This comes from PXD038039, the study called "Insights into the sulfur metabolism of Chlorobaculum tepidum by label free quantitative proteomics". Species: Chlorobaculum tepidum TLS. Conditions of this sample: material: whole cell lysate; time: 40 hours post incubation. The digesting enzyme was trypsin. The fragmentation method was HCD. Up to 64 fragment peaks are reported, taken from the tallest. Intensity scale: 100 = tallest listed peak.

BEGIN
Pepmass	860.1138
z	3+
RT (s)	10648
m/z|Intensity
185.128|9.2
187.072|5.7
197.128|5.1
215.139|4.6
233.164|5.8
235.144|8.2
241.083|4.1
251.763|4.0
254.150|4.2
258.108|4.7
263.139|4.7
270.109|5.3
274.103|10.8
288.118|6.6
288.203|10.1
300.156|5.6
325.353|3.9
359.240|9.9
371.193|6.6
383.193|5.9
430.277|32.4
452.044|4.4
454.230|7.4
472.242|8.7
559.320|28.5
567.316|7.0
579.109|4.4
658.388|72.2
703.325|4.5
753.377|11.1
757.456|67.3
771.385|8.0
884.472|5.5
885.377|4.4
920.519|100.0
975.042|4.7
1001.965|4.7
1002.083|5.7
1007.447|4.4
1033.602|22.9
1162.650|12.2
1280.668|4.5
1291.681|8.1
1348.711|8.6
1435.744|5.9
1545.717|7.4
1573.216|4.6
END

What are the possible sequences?
AIGETIGELSATSGEEIYVVEAAIR [near certain]

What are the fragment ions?
y2 288.203
y3 359.240
y4 430.277
y5 559.320
y6 658.388
y7 757.456
y8 920.519
y9 1033.602
y10 1162.650
y11 1291.681
y12 1348.711
y13 1435.744
b2 185.128
b4 371.193
b5 472.242
b8 771.385
b9 884.472
b16 1545.717
b5-H2O 454.230
b6-H2O 567.316
b8-H2O 753.377
internal GE 187.072
internal TI-H2O 197.128
internal TI 215.139
internal YV-CO 235.144
internal YV 263.139
internal GET-H2O 270.109
internal SGE 274.103
internal GET 288.118
internal IGE 300.156

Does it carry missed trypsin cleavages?
Count: 0.

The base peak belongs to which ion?
The m/z 920.519 peak is y8, meaning the last 8 residues (YVVEAAIR), charge 1+.

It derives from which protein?
Ribosome maturation factor RimP (rimP, Q8KFT3), residues 9 to 33.